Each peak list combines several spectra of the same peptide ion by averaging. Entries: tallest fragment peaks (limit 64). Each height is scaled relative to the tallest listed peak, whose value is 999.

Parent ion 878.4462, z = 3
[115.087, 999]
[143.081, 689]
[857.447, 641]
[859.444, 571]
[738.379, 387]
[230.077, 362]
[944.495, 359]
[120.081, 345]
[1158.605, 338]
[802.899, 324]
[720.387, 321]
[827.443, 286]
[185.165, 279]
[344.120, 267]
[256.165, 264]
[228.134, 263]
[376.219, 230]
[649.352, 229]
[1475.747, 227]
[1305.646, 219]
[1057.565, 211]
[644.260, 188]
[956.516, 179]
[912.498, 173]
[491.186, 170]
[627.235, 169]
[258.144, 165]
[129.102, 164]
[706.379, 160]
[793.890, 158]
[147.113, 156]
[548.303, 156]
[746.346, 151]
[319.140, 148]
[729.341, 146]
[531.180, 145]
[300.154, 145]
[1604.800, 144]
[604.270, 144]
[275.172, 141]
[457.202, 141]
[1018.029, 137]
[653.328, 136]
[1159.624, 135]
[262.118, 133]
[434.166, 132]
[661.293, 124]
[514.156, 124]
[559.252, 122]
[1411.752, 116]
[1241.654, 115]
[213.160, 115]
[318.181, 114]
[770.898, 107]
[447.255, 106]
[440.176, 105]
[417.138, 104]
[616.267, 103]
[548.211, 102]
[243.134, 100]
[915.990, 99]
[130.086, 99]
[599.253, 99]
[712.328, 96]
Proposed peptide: (+43.01)-VINDNFGIIEGLM(+15.99)TTVHATTATQK
Confidence: confident, 99%
PTMs: carbamylation on the N-terminus and oxidation on M13
Formula: C113H185N31O39S
Monoisotopic mass: 2632.3167 Da
Share of listed intensity explained: 79%
Backbone bonds with an ion: 19 of 23
From protein: Glyceraldehyde-3-phosphate dehydrogenase A (gapA, P0A9B2)
Residues: 161-184
Order not shown by the fragments: N3-N5, G11-L12, M13-T14
Peak identities:
[115.087, 999] a1
[143.081, 689] b1
[857.447, 641] y8
[859.444, 571] y16 2+
[738.379, 387] y14 2+
[230.077, 362] int(ND)
[944.495, 359] y18 2+
[120.081, 345] imm. F
[1158.605, 338] none
[802.899, 324] y15 2+
[720.387, 321] y7
[827.443, 286] y16-CH4SO 2+
[185.165, 279] none
[344.120, 267] int(NDN)
[256.165, 264] b2
[228.134, 263] int(IN)
[376.219, 230] y3
[649.352, 229] y6
[1475.747, 227] none
[1305.646, 219] y12
[1057.565, 211] y10
[644.260, 188] none
[956.516, 179] y9
[912.498, 173] y18-CH4SO 2+
[491.186, 170] int(NDNF)
[627.235, 169] none
[258.144, 165] y2-NH3
[129.102, 164] y1-H2O
[706.379, 160] y14-CH4SO 2+
[793.890, 158] y15-H2O 2+
[147.113, 156] y1
[548.303, 156] y5
[746.346, 151] b6
[319.140, 148] int(NFG)
[729.341, 146] none
[531.180, 145] none
[300.154, 145] int(IEG)
[1604.800, 144] y15
[604.270, 144] none
[275.172, 141] y2
[457.202, 141] int(INDN)
[1018.029, 137] y19 2+
[653.328, 136] y12 2+
[1159.624, 135] none
[262.118, 133] int(NF)
[434.166, 132] int(DNFG)
[661.293, 124] none
[514.156, 124] none
[559.252, 122] none
[1411.752, 116] y14-CH4SO
[1241.654, 115] y12-CH4SO
[213.160, 115] none
[318.181, 114] int(FGI)
[770.898, 107] y15-CH4SO 2+
[447.255, 106] y4
[440.176, 105] none
[417.138, 104] none
[616.267, 103] none
[548.211, 102] none
[243.134, 100] int(IE)
[915.990, 99] y17 2+
[130.086, 99] y1-NH3
[599.253, 99] none
[712.328, 96] none

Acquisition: Sample species: Escherichia coli. Fragmentation technique: HCD.